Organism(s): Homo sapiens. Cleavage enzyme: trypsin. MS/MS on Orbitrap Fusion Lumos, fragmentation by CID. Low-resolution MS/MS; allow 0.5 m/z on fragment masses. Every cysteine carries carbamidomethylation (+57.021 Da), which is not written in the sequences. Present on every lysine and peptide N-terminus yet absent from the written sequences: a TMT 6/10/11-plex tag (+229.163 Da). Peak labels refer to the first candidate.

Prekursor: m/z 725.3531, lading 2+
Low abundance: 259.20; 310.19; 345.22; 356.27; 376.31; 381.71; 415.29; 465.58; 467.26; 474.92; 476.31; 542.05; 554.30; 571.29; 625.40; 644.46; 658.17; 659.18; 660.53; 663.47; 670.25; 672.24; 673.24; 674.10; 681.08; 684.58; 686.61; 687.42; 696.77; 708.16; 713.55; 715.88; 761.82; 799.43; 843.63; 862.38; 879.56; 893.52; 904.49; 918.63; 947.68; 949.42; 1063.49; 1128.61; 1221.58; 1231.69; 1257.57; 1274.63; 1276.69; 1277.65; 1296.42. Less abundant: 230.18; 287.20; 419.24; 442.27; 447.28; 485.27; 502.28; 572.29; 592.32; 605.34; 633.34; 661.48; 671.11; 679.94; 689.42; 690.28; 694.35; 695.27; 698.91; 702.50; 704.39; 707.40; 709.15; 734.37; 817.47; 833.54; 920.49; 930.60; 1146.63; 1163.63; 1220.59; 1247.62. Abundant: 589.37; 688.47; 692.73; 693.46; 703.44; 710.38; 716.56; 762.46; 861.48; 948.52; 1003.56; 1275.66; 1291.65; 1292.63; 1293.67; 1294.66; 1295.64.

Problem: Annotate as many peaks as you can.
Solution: 589.37: y5, 688.47: y6 +V, 817.47: y7 +E, 1003.56: y8 +W, 1163.63: y9 +C, 447.28: b2 +GC, 633.34: b3 +W, 762.46: b4 +E, 861.48: b5 +V, 948.52: b6 +S, 1146.63: b8 +PT, 1275.66: b9 +E, 485.27: y4-NH3, 571.29: y5-H2O, 572.29: y5-NH3, 799.43: y7-H2O, 930.60: b6-H2O, 1128.61: b8-H2O, 1257.57: b9-H2O, 259.20: a1, 419.24: a2, 605.34: a3, 734.37: a4, 920.49: a6, 1247.62: a9, 287.20: b1 or y2-NH3, 502.28: y4 or y8++, 716.56: parent-H2O++, 689.42: y6 iso1, 862.38: b5 iso1, 949.42: b6 iso1, 1276.69: b9 iso1

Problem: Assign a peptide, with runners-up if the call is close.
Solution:
#1 GCWEVSPTER	confident, 99%

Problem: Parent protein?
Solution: Abnormal spindle-like microcephaly-associated protein (ASPM, Q8IZT6), residues 9 to 18.

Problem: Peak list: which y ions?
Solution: y5, y6, y7, y8 and y9.